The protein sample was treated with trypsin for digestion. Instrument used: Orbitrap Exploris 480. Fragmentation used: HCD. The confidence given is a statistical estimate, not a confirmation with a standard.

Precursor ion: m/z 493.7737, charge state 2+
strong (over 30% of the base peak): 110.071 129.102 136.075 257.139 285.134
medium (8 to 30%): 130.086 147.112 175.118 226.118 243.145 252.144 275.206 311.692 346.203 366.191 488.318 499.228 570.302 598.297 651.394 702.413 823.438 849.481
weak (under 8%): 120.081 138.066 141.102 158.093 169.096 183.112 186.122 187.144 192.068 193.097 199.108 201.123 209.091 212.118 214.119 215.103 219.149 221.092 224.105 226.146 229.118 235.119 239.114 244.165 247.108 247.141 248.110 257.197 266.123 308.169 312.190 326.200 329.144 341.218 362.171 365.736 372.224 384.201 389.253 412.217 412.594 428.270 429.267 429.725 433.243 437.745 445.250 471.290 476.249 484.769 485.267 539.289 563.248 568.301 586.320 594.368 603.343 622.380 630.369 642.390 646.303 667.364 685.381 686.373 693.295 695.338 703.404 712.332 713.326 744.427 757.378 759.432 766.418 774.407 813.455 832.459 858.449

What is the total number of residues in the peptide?
It has 8 residues.

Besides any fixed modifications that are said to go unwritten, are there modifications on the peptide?
None to report.

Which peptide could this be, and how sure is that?
- HFVDVNKK (very high, 99%)

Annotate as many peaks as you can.
- 110.07: H immonium
- 120.08: F immonium
- 129.10: y1-H2O
- 130.09: y1-NH3
- 147.11: y1
- 186.12: internal VN-CO
- 214.12: internal VN
- 215.10: internal VD
- 219.15: internal FV-CO
- 243.15: internal NK
- 247.14: internal FV
- 257.14: a2
- 257.20: y2-H2O
- 275.21: y2
- 285.13: b2
- 329.14: internal DVN
- 362.17: internal FVD
- 366.19: b3-H2O
- 372.22: y3-NH3
- 384.20: b3
- 389.25: y3
- 471.29: y4-NH3
- 484.77: precursor-H2O(2+)
- 488.32: y4
- 499.23: b4
- 570.30: a5
- 586.32: y5-NH3
- 598.30: b5
- 603.34: y5
- 685.38: y6-NH3
- 702.41: y6
- 712.33: b6
- 832.46: y7-NH3
- 849.48: y7

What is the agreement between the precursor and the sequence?
Error in ppm: -1.7 (calculated m/z 493.7745).